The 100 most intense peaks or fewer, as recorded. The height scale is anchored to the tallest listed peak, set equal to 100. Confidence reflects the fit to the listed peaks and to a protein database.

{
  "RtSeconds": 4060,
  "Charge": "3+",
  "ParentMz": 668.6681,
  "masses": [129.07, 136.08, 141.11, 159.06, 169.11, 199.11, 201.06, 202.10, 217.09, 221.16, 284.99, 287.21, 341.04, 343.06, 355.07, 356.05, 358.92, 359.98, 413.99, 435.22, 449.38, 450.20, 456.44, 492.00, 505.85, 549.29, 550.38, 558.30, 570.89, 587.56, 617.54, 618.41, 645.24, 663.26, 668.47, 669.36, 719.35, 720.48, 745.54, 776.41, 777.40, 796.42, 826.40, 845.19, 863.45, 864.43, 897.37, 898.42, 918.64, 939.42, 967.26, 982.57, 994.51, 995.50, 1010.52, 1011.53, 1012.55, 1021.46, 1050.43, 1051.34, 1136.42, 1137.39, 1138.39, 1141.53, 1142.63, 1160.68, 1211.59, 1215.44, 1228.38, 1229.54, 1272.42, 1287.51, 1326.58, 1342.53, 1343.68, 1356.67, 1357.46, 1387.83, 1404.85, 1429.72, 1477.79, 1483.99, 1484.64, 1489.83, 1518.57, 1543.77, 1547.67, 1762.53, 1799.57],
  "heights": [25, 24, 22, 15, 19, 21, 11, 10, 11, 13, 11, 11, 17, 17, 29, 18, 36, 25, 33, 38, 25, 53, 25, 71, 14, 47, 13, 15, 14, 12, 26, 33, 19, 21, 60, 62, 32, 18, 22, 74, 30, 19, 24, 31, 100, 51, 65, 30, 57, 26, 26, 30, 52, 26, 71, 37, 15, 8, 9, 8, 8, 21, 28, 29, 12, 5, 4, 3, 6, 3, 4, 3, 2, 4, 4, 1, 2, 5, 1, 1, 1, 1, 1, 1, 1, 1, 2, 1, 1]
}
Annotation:
863.45 y9
776.41 y8
1010.52 b8
897.37 b7
918.64 y16++
450.20 y4
994.51 y10
864.43 y9 isotope
549.29 y5
435.22 a4
1011.53 b8 isotope
719.35 y7
845.19 y15++
777.40 y8 isotope
898.42 b7 isotope
1141.53 b9
967.26 y17++
995.50 y10 isotope
449.38 b7++
129.07 y1-H2O
136.08 imm Y
141.11 a2
169.11 b2
720.48 y7 isotope
505.85 b8++
550.38 y5 isotope
1142.63 b9 isotope
1228.38 b10
1211.59 b10-NH3
1342.53 b12
1343.68 b12 isotope
1229.54 b10 isotope
Call: APFFRDYIMSGGLVSSEK [very high]
Molecular formula: C91H138N22O27S | Error: +0.1 ppm | Backbone bonds with an ion: 11 of 17 | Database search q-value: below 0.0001 | Protein's organism: Mus musculus | Order taken from the database: F4-Y7, S15-K18

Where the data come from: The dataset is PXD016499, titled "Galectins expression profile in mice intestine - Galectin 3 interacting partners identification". Material from Mus musculus was analysed. Conditions of this sample: strain: C57BL/6; material: jejunum enterocytes. For digestion, trypsin was used. How were the ions fragmented? By HCD. The fragment scans are low resolution (about ±0.5 m/z).